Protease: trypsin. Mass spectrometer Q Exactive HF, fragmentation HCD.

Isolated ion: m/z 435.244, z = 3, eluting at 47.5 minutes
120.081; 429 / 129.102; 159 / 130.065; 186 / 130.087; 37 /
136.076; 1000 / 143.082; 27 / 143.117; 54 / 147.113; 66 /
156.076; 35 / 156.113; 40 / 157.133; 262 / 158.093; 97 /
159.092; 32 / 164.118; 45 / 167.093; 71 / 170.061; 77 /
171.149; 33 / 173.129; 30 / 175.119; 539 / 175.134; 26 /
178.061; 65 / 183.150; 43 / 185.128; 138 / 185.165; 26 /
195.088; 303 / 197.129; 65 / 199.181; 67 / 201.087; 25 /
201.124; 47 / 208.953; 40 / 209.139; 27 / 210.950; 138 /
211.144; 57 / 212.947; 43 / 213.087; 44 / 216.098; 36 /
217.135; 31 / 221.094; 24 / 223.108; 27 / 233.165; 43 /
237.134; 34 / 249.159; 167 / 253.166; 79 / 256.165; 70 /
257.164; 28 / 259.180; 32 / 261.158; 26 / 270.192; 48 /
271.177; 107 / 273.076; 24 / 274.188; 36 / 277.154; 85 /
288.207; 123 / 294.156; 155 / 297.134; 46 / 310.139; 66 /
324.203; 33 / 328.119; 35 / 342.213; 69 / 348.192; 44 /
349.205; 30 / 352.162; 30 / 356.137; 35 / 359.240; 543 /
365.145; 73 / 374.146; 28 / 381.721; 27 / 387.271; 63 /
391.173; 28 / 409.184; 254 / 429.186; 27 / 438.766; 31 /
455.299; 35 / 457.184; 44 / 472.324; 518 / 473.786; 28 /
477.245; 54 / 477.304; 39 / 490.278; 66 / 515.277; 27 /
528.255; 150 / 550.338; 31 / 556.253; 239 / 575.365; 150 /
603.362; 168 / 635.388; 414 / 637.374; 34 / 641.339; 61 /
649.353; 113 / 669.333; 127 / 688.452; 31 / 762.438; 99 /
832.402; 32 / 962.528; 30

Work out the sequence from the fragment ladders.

Converting the precursor at m/z 435.244 (3+) to neutral mass gives 1302.710 Da.

Take water plus a proton (19.018) as the start and read the y series from the C-terminus:
y1 175.119: +156.101 = R
y2 288.207: +113.088 = L/I
y3 359.240: +71.033 = A
y4 472.324: +113.084 = L/I
y5 635.388: +163.064 = Y
Whole peptide (MH+) minus the last y ion: 668.33 = residues not identified by this step

b ions, from the N-terminus, starting at a proton (1.007):
b2 195.088: +194.081 = a gap that fits G + H (order open)
b3 294.156: +99.068 = V
b4 409.184: +115.028 = D
b5 556.253: +147.069 = F
b6 669.333: +113.080 = L/I
b7 832.402: +163.069 = Y

Partial sequence: [gap 194.081]VDFLYLALR. Read L as L or I.

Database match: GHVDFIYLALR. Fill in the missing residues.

194.081 Da is GH, whose residues add up to 194.080.
Calculated mass 1302.708 Da; observed 1302.710 Da.

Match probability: 99%
Assignments: 120.081 = Imm-F | 136.076 = Imm-Y | 157.133 = LA-CO internal | 158.093 = y1-NH3 | 167.093 = a2 | 175.119 = y1 | 185.128 = LA internal | 195.088 = b2 | 209.139 = HV-CO internal | 233.165 = FI-CO internal | 237.134 = HV internal | 249.159 = IY-CO internal | 261.158 = FI internal | 271.177 = y2-NH3 | 277.154 = IY internal | 288.207 = y2 | 294.156 = b3 | 342.213 = y3-NH3 | 348.192 = YLA internal | 352.162 = HVD internal | 359.240 = y3 | 391.173 = b4-H2O | 409.184 = b4 | 455.299 = y4-NH3 | 472.324 = y4 | 528.255 = a5 | 556.253 = b5 | 635.388 = y5 | 641.339 = a6 | 669.333 = b6 | 832.402 = b7
Looks chimeric with: LRYGLLAAILGDKTTK [z=4] - 147.113 = y1 | 270.192 = b2 | 349.205 = y3 | 477.304 = y4 | 490.278 = b4 | 603.362 = b5 | 649.353 = y6 | 762.438 = y7